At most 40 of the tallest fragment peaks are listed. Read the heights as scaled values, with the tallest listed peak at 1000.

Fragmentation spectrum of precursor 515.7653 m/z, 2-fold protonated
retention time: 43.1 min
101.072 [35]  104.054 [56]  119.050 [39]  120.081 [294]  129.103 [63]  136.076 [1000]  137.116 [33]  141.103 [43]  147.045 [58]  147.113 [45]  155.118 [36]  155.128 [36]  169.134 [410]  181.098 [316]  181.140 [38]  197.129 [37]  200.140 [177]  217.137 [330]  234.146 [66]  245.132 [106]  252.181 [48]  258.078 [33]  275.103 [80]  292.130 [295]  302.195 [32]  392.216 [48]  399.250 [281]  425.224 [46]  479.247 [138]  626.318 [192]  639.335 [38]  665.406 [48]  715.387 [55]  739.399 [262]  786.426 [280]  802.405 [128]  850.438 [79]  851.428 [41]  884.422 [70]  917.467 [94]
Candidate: YQIFSGTSK, 0.99
Modifications: none | Monoisotopic mass: 1029.5131 Da | Precursor error: +2.8 ppm | Organism: Homo sapiens
Assignments: y1 +K at 147.113; y2 +S at 234.146; y4 +GT at 392.216; y5 +S at 479.247; y6 +F at 626.318; y7 +I at 739.399; b2 +YQ at 292.130; b8 at 884.422; y1-H2O at 129.103; y8-NH3 at 850.438; y8-H2O^2 at 425.224; b2-NH3 at 275.103; imm. Q at 101.072; imm. F at 120.081; imm. Y at 136.076

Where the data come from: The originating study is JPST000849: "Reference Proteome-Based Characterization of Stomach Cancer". Material from Homo sapiens was analysed. Sample conditions: strain: MKN-74; material: cells; health: stomach cancer; fraction: fraction 7. The peptides come from proteins digested with trypsin. Run on Q Exactive, fragmented with HCD.